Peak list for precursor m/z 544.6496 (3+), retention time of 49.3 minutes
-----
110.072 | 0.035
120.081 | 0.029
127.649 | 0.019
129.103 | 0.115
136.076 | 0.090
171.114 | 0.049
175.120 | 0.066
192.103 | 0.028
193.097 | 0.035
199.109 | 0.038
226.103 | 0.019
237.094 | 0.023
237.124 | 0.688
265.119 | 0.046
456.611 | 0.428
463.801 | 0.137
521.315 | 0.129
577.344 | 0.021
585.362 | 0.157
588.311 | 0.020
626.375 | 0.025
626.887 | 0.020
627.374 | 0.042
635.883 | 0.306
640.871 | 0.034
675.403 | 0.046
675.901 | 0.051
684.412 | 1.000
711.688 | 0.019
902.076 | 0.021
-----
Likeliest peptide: TYPTKDAVLQAIRR 0.90
Intensity explained: 89%; Bonds covered: 6 of 13; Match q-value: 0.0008; From protein: Collagen alpha-3(VI) chain isoform X2 (COL6A3, A0A6J0UD58); Protein positions: 1496-1509
Peak identities: 684.412 y12++; 237.124 a2+; 456.611 y12+++; 635.883 y11++; 585.362 y10++; 463.801 y8++; 521.315 y9++; 136.076 imm(Y); 175.120 y1+; 675.901 y12-NH3++; 171.114 int. AV; 265.119 b2+; 675.403 y12-H2O++; 627.374 y11-NH3++; 199.109 int. PT; 626.375 y5-NH3+; 626.887 y11-H2O++

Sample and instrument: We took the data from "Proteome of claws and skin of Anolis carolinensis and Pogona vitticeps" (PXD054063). Organisms in this study: Anolis carolinensis and Pogona vitticeps. The study tests whether genes linked to claws (hair keratin homologs and epidermal differentiation complex genes EDYM1 and EDCCs) are expressed as proteins in lizard claws. Claws or claw-bearing toes and skin of the green anole and bearded dragon were compared by shotgun proteomics. Recorded for this sample: material: back skin. The peptides come from proteins digested with trypsin. MS2 spectra: HCD, acquired on Orbitrap Exploris 480.